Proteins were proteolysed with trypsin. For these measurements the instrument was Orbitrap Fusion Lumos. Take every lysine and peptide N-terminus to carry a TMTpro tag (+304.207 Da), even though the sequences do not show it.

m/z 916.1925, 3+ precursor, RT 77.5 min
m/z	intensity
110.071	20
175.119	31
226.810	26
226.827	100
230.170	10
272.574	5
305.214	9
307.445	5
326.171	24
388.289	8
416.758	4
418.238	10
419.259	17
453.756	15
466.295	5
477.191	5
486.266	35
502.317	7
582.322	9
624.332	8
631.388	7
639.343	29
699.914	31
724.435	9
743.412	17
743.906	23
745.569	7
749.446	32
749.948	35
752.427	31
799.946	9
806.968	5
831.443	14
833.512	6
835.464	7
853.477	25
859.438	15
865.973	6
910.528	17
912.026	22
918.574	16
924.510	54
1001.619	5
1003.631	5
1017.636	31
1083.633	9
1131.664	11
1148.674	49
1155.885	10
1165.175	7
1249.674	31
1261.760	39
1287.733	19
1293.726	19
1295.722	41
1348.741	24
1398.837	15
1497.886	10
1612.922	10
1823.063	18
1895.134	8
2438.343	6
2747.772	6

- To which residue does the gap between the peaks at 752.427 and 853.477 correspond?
  The distance between the peaks is 101.050, which fits the residue mass of threonine (T), 101.048.

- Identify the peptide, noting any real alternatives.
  {"NYGITAPIDVHLMVKPVDR": "confident"}

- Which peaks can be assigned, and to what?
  [(175.119, "y1"), (486.266, "y4"), (918.574, "y5"), (1017.636, "y6"), (1148.674, "y7"), (1261.760, "y8"), (631.388, "y8^2"), (1398.837, "y9"), (699.914, "y9^2"), (1497.886, "y10"), (749.446, "y10^2"), (1612.922, "y11"), (806.968, "y11^2"), (1823.063, "y13"), (912.026, "y13^2"), (419.259, "b1"), (582.322, "b2"), (639.343, "b3"), (752.427, "b4"), (853.477, "b5"), (924.510, "b6"), (1249.674, "b9"), (1348.741, "b10"), (743.412, "b11^2"), (799.946, "b12^2"), (1131.664, "y7-NH3"), (835.464, "b5-H2O"), (724.435, "a4"), (910.528, "precursor-NH3^3"), (326.171, "int(PID)"), (110.071, "immonium H"), (305.214, "tag ion"), (749.948, "y10^2 iso1")]

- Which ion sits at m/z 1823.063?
  m/z 1823.063 is identified as y13, representing the last 13 residues (PIDVHLMVKPVDR), charge 1+.